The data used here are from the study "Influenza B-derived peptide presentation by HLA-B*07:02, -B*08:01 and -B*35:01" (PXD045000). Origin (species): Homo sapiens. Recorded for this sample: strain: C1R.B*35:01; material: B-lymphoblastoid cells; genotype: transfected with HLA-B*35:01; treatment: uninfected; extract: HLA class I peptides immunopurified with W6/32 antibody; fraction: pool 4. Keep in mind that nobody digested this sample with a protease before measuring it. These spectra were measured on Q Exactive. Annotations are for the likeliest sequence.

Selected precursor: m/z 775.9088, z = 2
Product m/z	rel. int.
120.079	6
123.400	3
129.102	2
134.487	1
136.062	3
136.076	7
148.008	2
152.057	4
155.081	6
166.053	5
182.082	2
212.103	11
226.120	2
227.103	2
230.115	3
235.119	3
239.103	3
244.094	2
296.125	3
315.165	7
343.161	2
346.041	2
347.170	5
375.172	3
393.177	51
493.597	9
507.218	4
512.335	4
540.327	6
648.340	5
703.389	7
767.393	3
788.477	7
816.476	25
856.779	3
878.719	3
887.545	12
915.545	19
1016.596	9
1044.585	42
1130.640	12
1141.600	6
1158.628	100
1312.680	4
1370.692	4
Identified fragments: 182.08 -> y1, 239.10 -> y2, 296.13 -> y3, 393.18 -> y4, 507.22 -> y5, 540.33 -> b5, 703.39 -> b6, 816.48 -> b7, 915.55 -> b8, 1044.59 -> b9, 1158.63 -> b10, 1141.60 -> b10-NH3, 648.34 -> b12-NH3²⁺, 512.34 -> a5, 788.48 -> a7, 887.55 -> a8, 1016.60 -> a9, 1130.64 -> a10, 767.39 -> parent-NH3²⁺, 155.08 -> int(PG), 212.10 -> int(NP), 244.09 -> int(EN), 343.16 -> int(VEN), 136.08 -> imm. Y
Proposed sequence: NGRLVYLVENPGGY (confidence 0.99)
Modifications: none | Monoisotopic mass: 1549.7889 Da | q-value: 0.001 | Source protein: Transferrin receptor protein 1 (TFRC, P02786) | Location: 206-219 | Species: Homo sapiens | Neutral mass: 1549.803 Da | Order taken from the database: N1-V5